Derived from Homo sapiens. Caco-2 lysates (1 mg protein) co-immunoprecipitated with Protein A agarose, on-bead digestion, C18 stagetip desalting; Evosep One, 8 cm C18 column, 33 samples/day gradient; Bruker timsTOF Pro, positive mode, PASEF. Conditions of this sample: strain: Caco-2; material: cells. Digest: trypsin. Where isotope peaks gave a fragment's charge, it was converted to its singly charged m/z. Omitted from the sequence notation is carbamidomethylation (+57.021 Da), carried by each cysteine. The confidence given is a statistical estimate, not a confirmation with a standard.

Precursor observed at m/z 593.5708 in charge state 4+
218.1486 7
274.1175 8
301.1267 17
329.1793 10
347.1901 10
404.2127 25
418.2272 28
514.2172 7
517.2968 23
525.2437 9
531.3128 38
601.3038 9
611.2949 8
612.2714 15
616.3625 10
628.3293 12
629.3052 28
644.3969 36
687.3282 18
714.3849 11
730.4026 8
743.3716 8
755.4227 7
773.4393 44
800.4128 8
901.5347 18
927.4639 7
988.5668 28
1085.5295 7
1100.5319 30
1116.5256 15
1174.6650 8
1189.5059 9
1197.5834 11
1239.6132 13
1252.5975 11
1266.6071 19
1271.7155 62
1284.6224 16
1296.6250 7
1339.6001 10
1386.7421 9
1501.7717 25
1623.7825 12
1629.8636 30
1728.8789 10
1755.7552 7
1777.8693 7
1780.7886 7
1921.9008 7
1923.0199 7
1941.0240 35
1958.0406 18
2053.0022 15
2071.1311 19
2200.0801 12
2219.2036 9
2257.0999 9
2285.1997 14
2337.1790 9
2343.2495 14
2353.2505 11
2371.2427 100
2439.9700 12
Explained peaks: no assignments
Rank 1: no peptide assigned
Precursor neutral mass: 2370.254 Da